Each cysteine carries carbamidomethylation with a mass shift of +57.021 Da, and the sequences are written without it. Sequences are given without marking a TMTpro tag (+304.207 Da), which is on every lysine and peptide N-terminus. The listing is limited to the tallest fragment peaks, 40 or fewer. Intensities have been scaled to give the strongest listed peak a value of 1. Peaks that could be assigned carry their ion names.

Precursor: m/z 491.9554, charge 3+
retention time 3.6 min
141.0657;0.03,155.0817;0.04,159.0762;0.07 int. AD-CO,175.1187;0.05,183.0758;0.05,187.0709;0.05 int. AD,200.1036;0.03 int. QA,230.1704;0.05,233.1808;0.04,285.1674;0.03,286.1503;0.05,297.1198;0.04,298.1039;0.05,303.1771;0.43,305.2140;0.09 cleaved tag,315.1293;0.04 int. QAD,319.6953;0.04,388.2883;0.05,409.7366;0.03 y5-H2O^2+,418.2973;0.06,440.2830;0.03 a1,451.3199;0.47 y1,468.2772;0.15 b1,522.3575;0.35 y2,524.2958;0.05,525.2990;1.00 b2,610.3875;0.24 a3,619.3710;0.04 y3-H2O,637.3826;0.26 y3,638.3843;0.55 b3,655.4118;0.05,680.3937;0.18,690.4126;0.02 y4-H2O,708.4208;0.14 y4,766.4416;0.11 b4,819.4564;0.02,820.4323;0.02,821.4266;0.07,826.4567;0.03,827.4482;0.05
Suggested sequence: YGIQADAK (prob. 99%)
Chemical formula: C54[13C]14H110N12[15N]4O19
Monoisotopic mass: 1472.8484 Da
Bonds covered: 7 of 7
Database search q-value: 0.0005
Protein: Fermitin family homolog 2 (FERMT2, Q96AC1)
Measured neutral mass: 1472.844 Da

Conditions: The sample derives from Homo sapiens. Digestion enzyme: trypsin. Acquisition: HCD on Orbitrap Astral.